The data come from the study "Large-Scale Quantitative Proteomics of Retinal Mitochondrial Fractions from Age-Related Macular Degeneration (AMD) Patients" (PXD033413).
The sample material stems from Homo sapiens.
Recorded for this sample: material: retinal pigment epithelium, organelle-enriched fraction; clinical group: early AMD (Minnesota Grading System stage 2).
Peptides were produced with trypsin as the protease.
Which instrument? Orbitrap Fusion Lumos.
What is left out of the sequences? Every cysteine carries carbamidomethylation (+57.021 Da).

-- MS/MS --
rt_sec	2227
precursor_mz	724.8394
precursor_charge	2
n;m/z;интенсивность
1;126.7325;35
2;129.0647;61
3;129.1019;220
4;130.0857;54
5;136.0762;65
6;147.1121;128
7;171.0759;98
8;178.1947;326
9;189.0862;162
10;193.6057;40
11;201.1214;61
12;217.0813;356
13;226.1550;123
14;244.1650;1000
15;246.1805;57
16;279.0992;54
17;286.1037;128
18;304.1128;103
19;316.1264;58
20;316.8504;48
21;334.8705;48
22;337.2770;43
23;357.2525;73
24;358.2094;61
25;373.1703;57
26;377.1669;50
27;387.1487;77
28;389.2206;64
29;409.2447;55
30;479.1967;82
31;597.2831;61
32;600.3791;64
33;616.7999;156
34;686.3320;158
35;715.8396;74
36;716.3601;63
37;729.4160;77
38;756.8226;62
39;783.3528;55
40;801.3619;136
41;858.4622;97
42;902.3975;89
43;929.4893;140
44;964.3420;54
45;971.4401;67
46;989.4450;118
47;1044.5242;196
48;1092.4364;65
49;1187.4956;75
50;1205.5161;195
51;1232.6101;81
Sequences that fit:
1. TDSTDAEEDKIPK [99%]
Chemical formula: C59H97N15O27 | Calculated mass: 1447.6678 Da | Precursor mass error: -2.5 ppm | Intensity explained: 64% | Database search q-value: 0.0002 | Protein: S-arrestin (SAG, P10523) | Protein positions: 158-170 | Protein's organism: Homo sapiens | Observed mass: 1447.664 Da | Residues whose order the peaks leave open: T1-D2
Matched peaks:
| m/z | ion |
|---|---|
| 129.10 | y1-H2O |
| 130.09 | y1-NH3 |
| 147.11 | y1 |
| 189.09 | a2 |
| 217.08 | b2 |
| 226.16 | y2-H2O |
| 244.17 | y2 |
| 286.10 | b3-H2O |
| 304.11 | b3 |
| 357.25 | y3 |
| 373.17 | int EDK |
| 387.15 | b4-H2O |
| 600.38 | y5 |
| 616.80 | y11++ |
| 715.84 | prec-H2O++ |
| 729.42 | y6 |
| 858.46 | y7 |
| 929.49 | y8 |
| 964.34 | b9 |
| 1044.52 | y9 |
| 1092.44 | b10 |
| 1187.50 | b11-H2O |
| 1205.52 | b11 |
| 1232.61 | y11 |